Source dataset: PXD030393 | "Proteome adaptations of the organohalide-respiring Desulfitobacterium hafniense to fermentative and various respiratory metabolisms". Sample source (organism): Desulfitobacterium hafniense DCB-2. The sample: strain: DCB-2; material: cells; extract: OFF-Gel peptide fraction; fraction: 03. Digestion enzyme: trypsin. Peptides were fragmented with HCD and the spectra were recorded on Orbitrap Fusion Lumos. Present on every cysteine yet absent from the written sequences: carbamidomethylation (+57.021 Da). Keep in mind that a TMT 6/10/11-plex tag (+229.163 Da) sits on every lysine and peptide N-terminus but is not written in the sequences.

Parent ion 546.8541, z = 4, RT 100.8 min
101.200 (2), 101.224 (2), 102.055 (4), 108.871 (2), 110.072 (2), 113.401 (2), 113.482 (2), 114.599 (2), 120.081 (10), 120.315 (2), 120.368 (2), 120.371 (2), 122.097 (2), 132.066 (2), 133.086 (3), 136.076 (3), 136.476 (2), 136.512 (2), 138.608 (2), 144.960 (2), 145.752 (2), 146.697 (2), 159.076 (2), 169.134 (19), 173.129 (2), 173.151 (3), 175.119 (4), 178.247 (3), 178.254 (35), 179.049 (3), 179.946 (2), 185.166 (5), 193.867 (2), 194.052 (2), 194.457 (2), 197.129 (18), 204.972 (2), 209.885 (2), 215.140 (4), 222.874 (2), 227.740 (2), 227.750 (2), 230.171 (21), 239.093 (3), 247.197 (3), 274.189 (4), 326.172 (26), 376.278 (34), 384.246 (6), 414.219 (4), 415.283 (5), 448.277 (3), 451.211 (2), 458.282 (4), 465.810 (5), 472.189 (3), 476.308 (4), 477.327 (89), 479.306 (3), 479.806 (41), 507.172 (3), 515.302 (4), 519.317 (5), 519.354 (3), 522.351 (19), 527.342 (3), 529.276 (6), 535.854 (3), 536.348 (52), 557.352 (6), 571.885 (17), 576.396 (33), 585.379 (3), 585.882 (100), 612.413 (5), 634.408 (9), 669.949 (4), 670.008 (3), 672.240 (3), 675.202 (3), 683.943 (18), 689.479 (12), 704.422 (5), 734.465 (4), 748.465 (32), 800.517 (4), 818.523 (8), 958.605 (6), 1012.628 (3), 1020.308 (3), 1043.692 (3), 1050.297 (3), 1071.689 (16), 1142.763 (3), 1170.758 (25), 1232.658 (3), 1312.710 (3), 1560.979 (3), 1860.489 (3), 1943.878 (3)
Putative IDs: {"LKEEIVPVEIVTK": "99%"}
PTMs: only the fixed ones
Calculated monoisotopic mass: 2183.3749 Da
Share of listed intensity explained: 66%
Cleavages seen: 10 of 12
Protein match: Acetyl-CoA acetyltransferase (Dhaf_3545, B8FQA2)
Measured neutral mass: 2183.387 Da
Order taken from the database: L1-E3
Peak identities: 376.278 -> y1; 477.327 -> y2; 576.396 -> y3; 689.479 -> y4; 818.523 -> y5; 415.283 -> b3²⁺; 958.605 -> b4; 479.806 -> b4²⁺; 1071.689 -> b5; 536.348 -> b5²⁺; 1170.758 -> b6; 585.882 -> b6²⁺; 634.408 -> b7²⁺; 683.943 -> b8²⁺; 748.465 -> b9²⁺; 800.517 -> y5-H2O; 527.342 -> b5-H2O²⁺; 1043.692 -> a5; 1142.763 -> a6; 169.134 -> internal VP-CO; 197.129 -> internal VP; 326.172 -> internal PVE; 102.055 -> Imm-E; 230.171 -> whole tag